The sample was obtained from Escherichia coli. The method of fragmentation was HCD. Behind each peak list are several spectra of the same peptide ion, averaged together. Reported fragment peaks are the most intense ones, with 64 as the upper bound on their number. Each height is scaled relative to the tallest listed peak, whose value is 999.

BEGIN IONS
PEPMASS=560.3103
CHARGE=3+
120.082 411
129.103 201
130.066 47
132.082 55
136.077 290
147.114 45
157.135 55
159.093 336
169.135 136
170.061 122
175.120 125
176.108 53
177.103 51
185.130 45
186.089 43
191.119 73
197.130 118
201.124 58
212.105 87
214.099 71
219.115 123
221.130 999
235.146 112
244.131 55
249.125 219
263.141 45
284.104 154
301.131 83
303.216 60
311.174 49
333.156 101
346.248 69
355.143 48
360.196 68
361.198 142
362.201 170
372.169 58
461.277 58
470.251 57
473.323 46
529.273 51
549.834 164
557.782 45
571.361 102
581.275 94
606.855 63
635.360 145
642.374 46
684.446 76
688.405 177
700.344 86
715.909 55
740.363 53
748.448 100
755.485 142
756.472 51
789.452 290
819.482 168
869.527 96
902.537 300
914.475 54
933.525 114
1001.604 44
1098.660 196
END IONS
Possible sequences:
1) TFFANPVLTGAVDKAK (0.99)
Theoretical neutral mass: 1677.9090 Da | Explained intensity: 54% | Bonds covered: 11 of 15 | Order taken from the database: T1-F2, G10-V12, K14-A15
Interpreted peaks: imm. F at 120.082 | y1-H2O at 129.103 | y1 at 147.114 | internal-PV-CO at 169.135 | internal-AN at 186.089 | internal-FA-CO at 191.119 | internal-PV at 197.130 | y2-NH3 at 201.124 | internal-NP at 212.105 | internal-FA at 219.115 | a2 at 221.130 | internal-DK at 244.131 | b2 at 249.125 | internal-NPV at 311.174 | internal-FAN at 333.156 | y3 at 346.248 | y4 at 461.277 | y11(2+) at 549.834 | b5 at 581.275 | y12(2+) at 606.855 | y13(2+) at 642.374 | y7 at 688.405 | y14(2+) at 715.909 | y8 at 789.452 | y9 at 902.537 | y10 at 1001.604 | y11 at 1098.660